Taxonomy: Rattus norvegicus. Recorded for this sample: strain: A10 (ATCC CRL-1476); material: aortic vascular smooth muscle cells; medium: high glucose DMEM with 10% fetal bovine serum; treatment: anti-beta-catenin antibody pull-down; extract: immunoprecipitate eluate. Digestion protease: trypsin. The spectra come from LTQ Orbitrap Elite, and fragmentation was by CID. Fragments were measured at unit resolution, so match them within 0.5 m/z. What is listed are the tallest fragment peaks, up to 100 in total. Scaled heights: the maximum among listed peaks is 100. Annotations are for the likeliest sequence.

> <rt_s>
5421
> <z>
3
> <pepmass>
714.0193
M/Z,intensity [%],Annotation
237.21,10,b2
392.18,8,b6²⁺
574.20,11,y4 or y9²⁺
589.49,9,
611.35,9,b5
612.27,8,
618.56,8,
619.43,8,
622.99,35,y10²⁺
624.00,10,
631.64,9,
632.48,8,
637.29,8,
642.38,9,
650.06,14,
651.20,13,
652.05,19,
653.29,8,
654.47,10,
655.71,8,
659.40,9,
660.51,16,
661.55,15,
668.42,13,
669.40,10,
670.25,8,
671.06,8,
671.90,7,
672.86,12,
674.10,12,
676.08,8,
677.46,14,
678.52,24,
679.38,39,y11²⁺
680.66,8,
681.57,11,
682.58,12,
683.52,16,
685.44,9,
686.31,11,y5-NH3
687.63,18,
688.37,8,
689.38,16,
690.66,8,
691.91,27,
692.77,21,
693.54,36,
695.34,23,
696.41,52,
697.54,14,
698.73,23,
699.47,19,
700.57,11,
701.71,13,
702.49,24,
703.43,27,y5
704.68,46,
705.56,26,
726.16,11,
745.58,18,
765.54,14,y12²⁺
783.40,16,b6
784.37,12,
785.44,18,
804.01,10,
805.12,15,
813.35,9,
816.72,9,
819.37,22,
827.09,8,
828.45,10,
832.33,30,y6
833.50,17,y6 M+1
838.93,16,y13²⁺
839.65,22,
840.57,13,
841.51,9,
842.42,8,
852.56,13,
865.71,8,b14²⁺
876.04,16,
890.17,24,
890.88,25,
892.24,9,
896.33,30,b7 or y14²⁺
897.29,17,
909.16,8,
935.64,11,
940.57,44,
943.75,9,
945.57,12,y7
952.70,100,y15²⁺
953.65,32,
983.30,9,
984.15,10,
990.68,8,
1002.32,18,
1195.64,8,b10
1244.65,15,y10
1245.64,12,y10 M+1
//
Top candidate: HVINFD(cam)LPSDIEEYVHR - 70%